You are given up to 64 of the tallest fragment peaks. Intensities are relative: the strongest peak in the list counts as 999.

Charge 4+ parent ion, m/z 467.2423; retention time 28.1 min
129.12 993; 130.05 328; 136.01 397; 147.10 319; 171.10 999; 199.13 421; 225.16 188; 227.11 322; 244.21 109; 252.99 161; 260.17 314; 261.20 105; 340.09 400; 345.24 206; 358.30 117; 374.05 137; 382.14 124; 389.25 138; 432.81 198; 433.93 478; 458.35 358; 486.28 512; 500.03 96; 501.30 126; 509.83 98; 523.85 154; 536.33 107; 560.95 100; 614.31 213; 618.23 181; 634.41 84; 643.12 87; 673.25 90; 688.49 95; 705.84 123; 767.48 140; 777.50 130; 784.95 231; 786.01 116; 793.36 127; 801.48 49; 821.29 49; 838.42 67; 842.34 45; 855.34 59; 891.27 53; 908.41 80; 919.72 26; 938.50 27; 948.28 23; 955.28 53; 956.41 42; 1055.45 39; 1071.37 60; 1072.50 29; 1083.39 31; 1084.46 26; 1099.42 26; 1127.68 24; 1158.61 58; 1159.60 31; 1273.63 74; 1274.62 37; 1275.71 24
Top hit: VVVASHDSYMYKPELK
Probability correct: 99%
Lower-ranked matches: none in contention
Modified residues: none
Matched intensity: 52%
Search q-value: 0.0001
Stretches of unproven order: S8-Y9
Annotation:
129.12 993 <y1-H2O>; 130.05 328 <n/a>; 136.01 397 <imm. Y>; 147.10 319 <y1>; 171.10 999 <a2>; 199.13 421 <b2>; 225.16 188 <n/a>; 227.11 322 <n/a>; 244.21 109 <n/a>; 252.99 161 <n/a>; 260.17 314 <y2>; 261.20 105 <n/a>; 340.09 400 <n/a>; 345.24 206 <n/a>; 358.30 117 <n/a>; 374.05 137 <n/a>; 382.14 124 <n/a>; 389.25 138 <y3>; 432.81 198 <n/a>; 433.93 478 <n/a>; 458.35 358 <n/a>; 486.28 512 <y4>; 500.03 96 <y12³⁺>; 501.30 126 <n/a>; 509.83 98 <n/a>; 523.85 154 <y13³⁺>; 536.33 107 <n/a>; 560.95 100 <n/a>; 614.31 213 <y5>; 618.23 181 <b11-H2O²⁺ or b11-NH3²⁺>; 634.41 84 <n/a>; 643.12 87 <n/a>; 673.25 90 <n/a>; 688.49 95 <n/a>; 705.84 123 <y11²⁺>; 767.48 140 <n/a>; 777.50 130 <y6>; 784.95 231 <y13²⁺>; 786.01 116 <n/a>; 793.36 127 <n/a>; 801.48 49 <n/a>; 821.29 49 <n/a>; 838.42 67 <n/a>; 842.34 45 <n/a>; 855.34 59 <n/a>; 891.27 53 <n/a>; 908.41 80 <y7>; 919.72 26 <n/a>; 938.50 27 <n/a>; 948.28 23 <n/a>; 955.28 53 <n/a>; 956.41 42 <n/a>; 1055.45 39 <n/a>; 1071.37 60 <n/a>; 1072.50 29 <n/a>; 1083.39 31 <n/a>; 1084.46 26 <n/a>; 1099.42 26 <n/a>; 1127.68 24 <n/a>; 1158.61 58 <y9>; 1159.60 31 <y9 iso1>; 1273.63 74 <y10>; 1274.62 37 <y10 iso1>; 1275.71 24 <n/a>

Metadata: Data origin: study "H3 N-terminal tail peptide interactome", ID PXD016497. The sample derives from Xenopus laevis. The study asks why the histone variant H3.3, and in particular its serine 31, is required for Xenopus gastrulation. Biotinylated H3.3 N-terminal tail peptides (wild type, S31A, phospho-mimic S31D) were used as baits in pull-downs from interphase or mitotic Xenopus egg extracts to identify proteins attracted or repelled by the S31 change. Experimental condition: material: egg extract; extract: biotinylated H3.3 N-terminal tail peptide pull-down, streptavidin beads. Proteins were cut into peptides with trypsin. Fragmentation was carried out by HCD, with Orbitrap Fusion as the instrument. MS2 resolution: low (0.5 m/z tolerance).